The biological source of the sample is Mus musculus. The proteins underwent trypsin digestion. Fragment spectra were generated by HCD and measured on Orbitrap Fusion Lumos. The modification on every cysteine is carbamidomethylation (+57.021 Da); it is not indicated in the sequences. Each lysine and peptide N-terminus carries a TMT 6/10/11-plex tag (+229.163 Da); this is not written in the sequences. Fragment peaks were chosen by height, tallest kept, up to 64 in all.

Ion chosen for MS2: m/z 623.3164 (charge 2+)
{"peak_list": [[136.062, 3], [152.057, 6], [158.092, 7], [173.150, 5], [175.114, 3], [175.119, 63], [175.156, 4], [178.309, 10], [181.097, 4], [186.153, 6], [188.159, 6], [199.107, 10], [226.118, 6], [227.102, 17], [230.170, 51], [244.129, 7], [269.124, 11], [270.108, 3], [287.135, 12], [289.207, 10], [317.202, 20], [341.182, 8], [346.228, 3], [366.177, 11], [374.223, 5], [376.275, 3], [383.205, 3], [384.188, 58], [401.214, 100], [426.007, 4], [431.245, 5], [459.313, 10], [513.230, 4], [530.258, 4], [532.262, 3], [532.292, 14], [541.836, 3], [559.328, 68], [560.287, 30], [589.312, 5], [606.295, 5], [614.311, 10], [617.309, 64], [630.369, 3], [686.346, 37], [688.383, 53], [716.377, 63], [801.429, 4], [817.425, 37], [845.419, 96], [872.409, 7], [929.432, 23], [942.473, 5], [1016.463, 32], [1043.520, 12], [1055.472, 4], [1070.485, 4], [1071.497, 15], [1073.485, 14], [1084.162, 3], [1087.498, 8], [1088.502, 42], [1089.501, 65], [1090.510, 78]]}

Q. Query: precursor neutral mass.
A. 1244.618 Da, which is the difference m/z − 1.00728 multiplied by 2.

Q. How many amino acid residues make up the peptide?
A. The peptide is 10 residues long.

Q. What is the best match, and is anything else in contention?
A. SGGEGVEPER - very high

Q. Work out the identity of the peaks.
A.
175.119 → y1
401.214 → y3
530.258 → y4
686.346 → y6
872.409 → y8
929.432 → y9
317.202 → b1
374.223 → b2
431.245 → b3
560.287 → b4
617.309 → b5
716.377 → b6
845.419 → b7
942.473 → b8
158.092 → y1-NH3
287.135 → y2-NH3
383.205 → y3-H2O
384.188 → y3-NH3
513.230 → y4-NH3
289.207 → a1
346.228 → a2
532.292 → a4
589.312 → a5
688.383 → a6
817.425 → a7
614.311 → parent-H2O²⁺
199.107 → int. EP-CO
227.102 → int. EP
230.170 → whole tag

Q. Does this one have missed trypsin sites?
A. It has none.

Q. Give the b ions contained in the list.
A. b1, b2, b3, b4, b5, b6, b7 and b8.